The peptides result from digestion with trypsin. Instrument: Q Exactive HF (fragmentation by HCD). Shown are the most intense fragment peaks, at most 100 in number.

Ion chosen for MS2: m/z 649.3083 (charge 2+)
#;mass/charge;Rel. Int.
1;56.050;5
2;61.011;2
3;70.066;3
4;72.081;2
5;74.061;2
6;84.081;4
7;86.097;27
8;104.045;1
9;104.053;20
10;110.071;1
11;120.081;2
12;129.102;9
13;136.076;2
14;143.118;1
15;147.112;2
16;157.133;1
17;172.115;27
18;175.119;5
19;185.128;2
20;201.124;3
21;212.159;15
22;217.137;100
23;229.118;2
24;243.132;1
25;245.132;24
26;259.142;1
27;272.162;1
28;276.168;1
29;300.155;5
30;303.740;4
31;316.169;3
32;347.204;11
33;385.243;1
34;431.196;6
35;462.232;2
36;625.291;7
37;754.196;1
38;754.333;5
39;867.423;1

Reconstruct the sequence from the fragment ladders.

The precursor at m/z 649.3083 with charge 2+ has a neutral mass of 1296.602 Da.

y series, C-terminal end first, starting from the mass of water plus a proton (19.018):
y1 175.119: +156.101 = R
y2 276.168: +101.049 = T
y3 347.204: +71.036 = A
y4 462.232: +115.028 = D
y5 625.291: +163.059 = Y
y6 754.333: +129.042 = E
y7 867.423: +113.090 = L/I
From: last y ion; to: whole peptide (MH+); difference: 430.19 = an open gap

b series, read from the N-terminus, beginning at a proton (1.007):
b2 245.132: +244.125 = possibly F + P, or L/I + M
b3 316.169: +71.037 = A
b4 431.196: +115.027 = D

These steps get as far as [244.125]ADLEYDATR, leaving the gaps open. L = Leu or Ile.

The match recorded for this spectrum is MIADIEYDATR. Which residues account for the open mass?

244.125 Da is MI, whose residues add up to 244.125.
Total: 1296.602 Da calculated, 1296.602 Da from the precursor.

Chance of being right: 0.99
Peaks accounted for:
* 74.061 = immonium T
* 86.097 = immonium L/I
* 104.053 = immonium M
* 136.076 = immonium Y
* 157.133 = int IA-28
* 175.119 = y1
* 185.128 = int IA
* 201.124 = int DI-28
* 217.137 = a2
* 229.118 = int DI
* 243.132 = int IE
* 245.132 = b2
* 259.142 = y2-17
* 276.168 = y2
* 300.155 = int IAD
* 316.169 = b3
* 347.204 = y3
* 431.196 = b4
* 462.232 = y4
* 625.291 = y5
* 754.333 = y6
* 867.423 = y7